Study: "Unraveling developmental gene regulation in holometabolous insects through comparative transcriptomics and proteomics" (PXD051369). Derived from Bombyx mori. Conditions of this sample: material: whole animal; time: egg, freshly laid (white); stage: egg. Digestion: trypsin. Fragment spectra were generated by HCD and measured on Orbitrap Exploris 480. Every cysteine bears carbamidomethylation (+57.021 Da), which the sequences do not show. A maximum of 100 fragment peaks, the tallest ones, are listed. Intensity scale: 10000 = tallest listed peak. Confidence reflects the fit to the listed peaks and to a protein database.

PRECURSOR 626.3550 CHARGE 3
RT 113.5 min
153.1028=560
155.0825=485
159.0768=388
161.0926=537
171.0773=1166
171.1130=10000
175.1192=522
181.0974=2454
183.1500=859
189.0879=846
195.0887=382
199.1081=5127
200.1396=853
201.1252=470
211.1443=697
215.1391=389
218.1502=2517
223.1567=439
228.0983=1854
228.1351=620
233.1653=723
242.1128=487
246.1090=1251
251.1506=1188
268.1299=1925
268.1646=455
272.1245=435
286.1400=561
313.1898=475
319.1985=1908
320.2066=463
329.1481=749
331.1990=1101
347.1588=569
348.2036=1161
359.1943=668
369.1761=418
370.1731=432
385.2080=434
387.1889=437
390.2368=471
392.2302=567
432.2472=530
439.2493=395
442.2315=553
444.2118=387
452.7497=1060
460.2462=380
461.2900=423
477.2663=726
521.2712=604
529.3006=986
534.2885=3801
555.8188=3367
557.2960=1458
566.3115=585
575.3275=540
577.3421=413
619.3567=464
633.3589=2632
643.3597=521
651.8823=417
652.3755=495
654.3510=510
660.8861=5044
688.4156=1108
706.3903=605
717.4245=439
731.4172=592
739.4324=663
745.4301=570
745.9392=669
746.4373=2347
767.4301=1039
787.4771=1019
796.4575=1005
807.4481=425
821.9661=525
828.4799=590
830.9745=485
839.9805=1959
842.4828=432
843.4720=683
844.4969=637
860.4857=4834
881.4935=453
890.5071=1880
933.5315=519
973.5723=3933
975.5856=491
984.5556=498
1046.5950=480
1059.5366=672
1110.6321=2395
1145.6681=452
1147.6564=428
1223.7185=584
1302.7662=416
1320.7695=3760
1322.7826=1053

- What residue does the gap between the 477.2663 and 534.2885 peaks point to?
  gap=57.0222; residue=glycine (G); residue mass=57.0215

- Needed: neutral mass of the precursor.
  1876.043 Da, the result of (m/z minus 1.00728) times 3.

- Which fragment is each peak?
  159.0768 (int TG); 161.0926 (int TS-CO); 171.0773 (int TS-H2O); 171.1130 (a2); 181.0974 (b2-H2O); 183.1500 (int LP-CO); 189.0879 (int TS); 199.1081 (b2); 200.1396 (y2-H2O); 201.1252 (y2-NH3); 211.1443 (int LP); 218.1502 (y2); 223.1567 (int LH-CO); 228.0983 (int STG-H2O); 228.1351 (int LN); 246.1090 (int STG); 251.1506 (int LH); 268.1299 (b3-H2O); 268.1646 (int GLP); 286.1400 (b3); 319.1985 (y3); 347.1588 (int TSTG); 348.2036 (int PLH); 359.1943 (a4); 369.1761 (b4-H2O); 387.1889 (b4); 390.2368 (y4); 444.2118 (b5); 452.7497 (b9 2+); 460.2462 (y5-NH3); 461.2900 (int LPLH); 477.2663 (y5); 529.3006 (a6); 534.2885 (y6); 555.8188 (y11 2+); 557.2960 (b6); 566.3115 (b11 2+); 575.3275 (int PLHLN); 633.3589 (y7); 651.8823 (y13-H2O 2+); 652.3755 (y13-NH3 2+); 654.3510 (b7); 660.8861 (y13 2+); 688.4156 (int PLHLNL); 717.4245 (y14 2+); 739.4324 (a8); 745.9392 (y15 2+); 746.4373 (y8); 767.4301 (b8); 796.4575 (y16 2+); 830.9745 (y17-H2O 2+); 839.9805 (y17 2+); 842.4828 (y9-H2O); 860.4857 (y9); 881.4935 (y18-H2O 2+); 890.5071 (y18 2+); 973.5723 (y10); 1110.6321 (y11); 1223.7185 (y12); 1302.7662 (y13-H2O); 1320.7695 (y13)

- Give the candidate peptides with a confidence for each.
  PTSTGLPLHLNLVGSATAK [confident, 99%]

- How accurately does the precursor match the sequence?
  Against the calculated m/z of 626.3545, the error is +0.7 ppm.